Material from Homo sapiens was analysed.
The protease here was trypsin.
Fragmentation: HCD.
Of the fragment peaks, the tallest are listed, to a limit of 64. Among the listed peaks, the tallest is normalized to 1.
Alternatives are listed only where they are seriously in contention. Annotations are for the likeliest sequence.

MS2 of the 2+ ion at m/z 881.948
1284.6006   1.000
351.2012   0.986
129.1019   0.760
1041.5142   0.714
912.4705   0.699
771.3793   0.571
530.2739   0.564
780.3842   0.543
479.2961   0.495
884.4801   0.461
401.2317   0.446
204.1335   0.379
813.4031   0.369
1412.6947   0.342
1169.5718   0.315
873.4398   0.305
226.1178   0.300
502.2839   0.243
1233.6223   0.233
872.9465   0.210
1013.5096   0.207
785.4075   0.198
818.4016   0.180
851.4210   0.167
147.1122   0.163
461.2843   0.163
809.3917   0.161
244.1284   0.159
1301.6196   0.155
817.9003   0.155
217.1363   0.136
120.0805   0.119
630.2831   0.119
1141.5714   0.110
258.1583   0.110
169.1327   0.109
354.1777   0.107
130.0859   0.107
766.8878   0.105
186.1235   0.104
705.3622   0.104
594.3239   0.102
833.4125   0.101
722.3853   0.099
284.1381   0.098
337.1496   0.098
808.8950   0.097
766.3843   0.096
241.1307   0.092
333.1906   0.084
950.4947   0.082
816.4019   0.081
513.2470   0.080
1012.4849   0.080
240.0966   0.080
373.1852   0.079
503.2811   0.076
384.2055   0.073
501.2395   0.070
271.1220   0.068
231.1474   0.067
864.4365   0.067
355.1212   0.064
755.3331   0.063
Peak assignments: 120.0805 -> immonium F, 129.1019 -> y1-H2O, 130.0859 -> y1-NH3, 147.1122 -> y1, 186.1235 -> y2-H2O, 204.1335 -> y2, 217.1363 -> a2, 244.1284 -> int DK, 284.1381 -> int PW, 333.1906 -> y3-H2O, 351.2012 -> y3, 384.2055 -> b3-NH3, 401.2317 -> b3, 461.2843 -> y4-H2O, 479.2961 -> y4, 513.2470 -> b4-NH3, 530.2739 -> b4, 594.3239 -> y5, 722.3853 -> y6, 755.3331 -> int PWVEQD, 771.3793 -> b12-H2O++, 780.3842 -> b12++, 785.4075 -> a6, 808.8950 -> b13++, 809.3917 -> b13++ isotope, 813.4031 -> b6, 816.4019 -> y13-H2O++, 833.4125 -> y7-H2O, 851.4210 -> y7, 872.9465 -> p-H2O++, 873.4398 -> p-NH3++, 884.4801 -> a7, 912.4705 -> b7, 950.4947 -> y8, 1041.5142 -> b8, 1141.5714 -> a9, 1169.5718 -> b9, 1233.6223 -> y10, 1284.6006 -> b10, 1412.6947 -> b11
Proposed sequence: IMREPWVEQDKFGK
How sure: 0.99
Close rivals: none
Mods: none | Bonds covered: 10 of 13 | Source protein: 4-hydroxyphenylpyruvate dioxygenase (HPD, P32754) | Residues: 117-130 | Taxon: Homo sapiens | Neutral mass: 1761.881 Da | Order not shown by the fragments: I1-R3, P5-W6